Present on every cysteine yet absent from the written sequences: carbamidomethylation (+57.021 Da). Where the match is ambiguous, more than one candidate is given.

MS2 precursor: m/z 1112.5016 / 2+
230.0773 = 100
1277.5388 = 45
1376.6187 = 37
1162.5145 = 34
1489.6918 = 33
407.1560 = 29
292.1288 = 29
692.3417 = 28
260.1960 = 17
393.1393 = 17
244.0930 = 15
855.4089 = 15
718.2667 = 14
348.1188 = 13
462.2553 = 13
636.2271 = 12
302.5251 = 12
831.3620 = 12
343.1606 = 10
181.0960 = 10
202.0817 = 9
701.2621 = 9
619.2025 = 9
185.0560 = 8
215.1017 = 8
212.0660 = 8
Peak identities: y2 260.1960 | y4 462.2553 | y6 692.3417 | y7 855.4089 | y10 1162.5145 | y11 1277.5388 | y12 1376.6187 | y13 1489.6918 | b2 230.0773 | b3 393.1393 | b5 636.2271 | b2-H2O 212.0660 | b5-NH3 619.2025 | b6-NH3 718.2667 | b7-NH3 831.3620 | a2 202.0817 | DV internal 215.1017 | QD internal 244.0930 | YQ internal 292.1288 | QDV internal 343.1606 | YQD internal 407.1560
Interpretation: DNYQDVLVDSGYYTESDLK (99%)
Error: +1.4 ppm
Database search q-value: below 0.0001

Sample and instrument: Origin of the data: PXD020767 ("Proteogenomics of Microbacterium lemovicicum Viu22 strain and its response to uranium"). The sample analysed here came from Microbacterium sp. LEw-1055. Recorded for this sample: strain: Viu22. Protease used: trypsin. Source instrument: Q Exactive HF.